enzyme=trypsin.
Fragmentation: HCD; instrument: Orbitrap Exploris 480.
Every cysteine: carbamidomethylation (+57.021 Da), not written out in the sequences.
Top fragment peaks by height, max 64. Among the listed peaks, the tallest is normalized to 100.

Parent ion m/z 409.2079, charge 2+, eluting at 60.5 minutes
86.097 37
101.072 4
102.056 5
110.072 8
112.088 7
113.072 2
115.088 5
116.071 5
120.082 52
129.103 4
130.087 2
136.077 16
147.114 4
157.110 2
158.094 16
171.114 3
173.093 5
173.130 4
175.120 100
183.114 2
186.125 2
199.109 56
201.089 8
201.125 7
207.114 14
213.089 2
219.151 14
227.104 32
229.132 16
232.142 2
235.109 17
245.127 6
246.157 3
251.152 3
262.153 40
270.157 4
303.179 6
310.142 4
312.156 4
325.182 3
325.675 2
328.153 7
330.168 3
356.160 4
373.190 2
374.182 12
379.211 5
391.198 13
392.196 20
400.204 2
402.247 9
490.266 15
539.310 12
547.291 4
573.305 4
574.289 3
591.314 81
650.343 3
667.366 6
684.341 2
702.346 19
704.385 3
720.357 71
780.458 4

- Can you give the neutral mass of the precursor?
  816.401 Da [(m/z − 1.00728) × 2].

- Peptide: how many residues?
  7 residues long.

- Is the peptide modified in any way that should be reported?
  The answer is no.

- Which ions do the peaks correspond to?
  y1 = 175.120; y2 = 262.153; y3 = 391.198; y4 = 490.266; y5 = 591.314; y6 = 720.357; b2 = 227.104; b3 = 328.153; y1-H2O = 157.110; y1-NH3 = 158.094; y2-NH3 = 245.127; y5-H2O = 573.305; y5-NH3 = 574.289; y6-H2O = 702.346; b3-H2O = 310.142; a2 = 199.109; parent-H2O++ = 400.204; int. TV-CO = 173.130; int. TV-H2O = 183.114; int. TV = 201.125; int. ETV-H2O = 312.156; int. ETV = 330.168; immonium E = 102.056; immonium R-NH3 = 112.088

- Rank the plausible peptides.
  PETVESR
P(correct): 0.99

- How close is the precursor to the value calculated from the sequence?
  Computed m/z 409.2061, giving +4.3 ppm error.